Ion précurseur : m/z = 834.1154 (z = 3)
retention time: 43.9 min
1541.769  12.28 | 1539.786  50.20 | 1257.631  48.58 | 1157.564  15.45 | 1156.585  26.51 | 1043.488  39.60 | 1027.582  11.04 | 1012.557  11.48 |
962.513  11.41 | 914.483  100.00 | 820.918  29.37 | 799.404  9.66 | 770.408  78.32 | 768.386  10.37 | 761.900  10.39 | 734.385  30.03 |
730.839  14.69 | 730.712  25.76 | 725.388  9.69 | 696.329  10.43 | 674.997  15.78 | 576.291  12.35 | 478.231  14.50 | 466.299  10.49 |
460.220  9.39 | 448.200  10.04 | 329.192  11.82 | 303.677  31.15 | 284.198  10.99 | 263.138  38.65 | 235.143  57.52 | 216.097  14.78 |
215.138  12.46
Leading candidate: VYSQVGLLTPGEASALPQIKGDEK
How sure: fairly confident
Mods: none
Theoretical neutral mass: 2499.3221 Da
Bond coverage: 9 of 23
From protein: Argininosuccinate synthase (argG, A0AAQ0JMH3)
Location: 421-444
Measured neutral mass: 2499.324 Da
Order not fixed by the main ion series: V1-Y2, S3-Q4, G6-L8, P10-A15, P17-I19, G21-K24
Ions assigned: y4 (448.200), y5 (576.291), y8 (914.483), y9 (1027.582), y15 (1539.786), y15++ (770.408), y16++ (820.918), y19++ (962.513), b2 (263.138), b4 (478.231), y15-NH3++ (761.900), b4-H2O (460.220), a2 (235.143), int(LT) (215.138), int(SQ) (216.097)

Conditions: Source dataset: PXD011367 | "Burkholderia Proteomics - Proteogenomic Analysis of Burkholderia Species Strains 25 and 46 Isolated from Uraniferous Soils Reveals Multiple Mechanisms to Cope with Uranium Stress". Material from Burkholderia sp. H5.7(2011) was analysed. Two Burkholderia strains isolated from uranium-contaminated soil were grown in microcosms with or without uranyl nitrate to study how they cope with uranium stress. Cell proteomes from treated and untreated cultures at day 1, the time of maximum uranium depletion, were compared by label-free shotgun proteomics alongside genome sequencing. The sample: strain: SRS-46; genome: SAMN08567954; material: cells; treatment: uranyl nitrate; dose: 1000 µM uranium; time: 1 day; medium: 4 M medium with 0.04% yeast extract. The proteins underwent trypsin digestion. The peptides were measured on Q Exactive.